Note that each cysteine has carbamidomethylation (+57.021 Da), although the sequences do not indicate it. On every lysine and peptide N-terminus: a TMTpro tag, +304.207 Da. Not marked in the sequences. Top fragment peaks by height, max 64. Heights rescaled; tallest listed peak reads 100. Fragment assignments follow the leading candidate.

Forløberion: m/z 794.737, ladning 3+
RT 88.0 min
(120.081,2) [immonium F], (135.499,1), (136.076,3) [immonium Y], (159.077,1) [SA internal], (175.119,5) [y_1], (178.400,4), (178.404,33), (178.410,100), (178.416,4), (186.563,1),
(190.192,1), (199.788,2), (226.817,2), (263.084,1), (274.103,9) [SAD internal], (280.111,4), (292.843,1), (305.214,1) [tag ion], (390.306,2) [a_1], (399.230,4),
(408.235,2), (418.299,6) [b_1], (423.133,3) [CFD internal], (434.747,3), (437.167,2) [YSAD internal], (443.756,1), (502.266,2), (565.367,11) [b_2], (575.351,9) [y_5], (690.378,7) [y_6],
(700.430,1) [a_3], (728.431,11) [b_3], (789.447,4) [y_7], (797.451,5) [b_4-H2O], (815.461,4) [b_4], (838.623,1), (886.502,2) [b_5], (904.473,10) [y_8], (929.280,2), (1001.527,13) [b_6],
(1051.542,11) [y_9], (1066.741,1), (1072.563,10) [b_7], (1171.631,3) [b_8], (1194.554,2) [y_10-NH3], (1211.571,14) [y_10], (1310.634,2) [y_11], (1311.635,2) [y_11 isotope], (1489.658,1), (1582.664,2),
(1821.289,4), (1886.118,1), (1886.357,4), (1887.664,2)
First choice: LFYSADAVCFDVDSTVIR (confidence 99%)
Chemical formula: C101[13C]7H165N23[15N]2O33S | Theoretical neutral mass: 2381.1898 Da | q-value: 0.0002 | Species: Homo sapiens | Order taken from the database: S14-I17

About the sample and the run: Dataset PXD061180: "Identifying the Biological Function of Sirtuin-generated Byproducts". The biological source of the sample is Homo sapiens. Sample details: strain: HCT116; material: cell lysate; extract: soluble fraction after 48-58 °C heat gradient; multiplexed treatments: water control, O-acetyl-ADP-ribose, ADP-ribose, nicotinamide, NAD, AMP (1 mM each). The digest was prepared with trypsin. Fragmentation was carried out by HCD, with Orbitrap Fusion Lumos as the instrument.